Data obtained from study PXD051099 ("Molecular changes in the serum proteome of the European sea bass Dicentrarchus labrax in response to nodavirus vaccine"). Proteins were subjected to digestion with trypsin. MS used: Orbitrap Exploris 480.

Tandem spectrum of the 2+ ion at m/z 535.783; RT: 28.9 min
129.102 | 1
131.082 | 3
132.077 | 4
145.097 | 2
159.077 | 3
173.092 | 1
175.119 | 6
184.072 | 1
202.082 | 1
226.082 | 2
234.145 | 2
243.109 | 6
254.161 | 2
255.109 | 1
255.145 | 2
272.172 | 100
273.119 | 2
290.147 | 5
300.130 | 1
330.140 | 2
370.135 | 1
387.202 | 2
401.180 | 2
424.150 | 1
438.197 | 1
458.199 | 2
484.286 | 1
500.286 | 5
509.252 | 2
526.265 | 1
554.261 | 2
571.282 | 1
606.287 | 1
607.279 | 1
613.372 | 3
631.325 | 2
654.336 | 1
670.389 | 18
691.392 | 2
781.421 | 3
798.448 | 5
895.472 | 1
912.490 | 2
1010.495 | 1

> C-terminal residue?
Arginine [R].

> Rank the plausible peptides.
ASNQGLIDPR
Reliability: 0.99
Competing matches: none

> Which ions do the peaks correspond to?
a2+ 131.082 | b2+ 159.077 | y1+ 175.119 | int. SN-H2O 184.072 | int. SN 202.082 | int. NQ 243.109 | y2-H2O+ 254.161 | b3-H2O+ 255.109 | y2-NH3+ 255.145 | y2+ 272.172 | b3+ 273.119 | int. NQG 300.130 | int. SNQ 330.140 | y3+ 387.202 | b4+ 401.180 | b5+ 458.199 | y4+ 500.286 | b6-NH3+ 554.261 | b6+ 571.282 | y5+ 613.372 | y6+ 670.389 | y7-NH3+ 781.421 | y7+ 798.448 | y8-NH3+ 895.472 | y8+ 912.490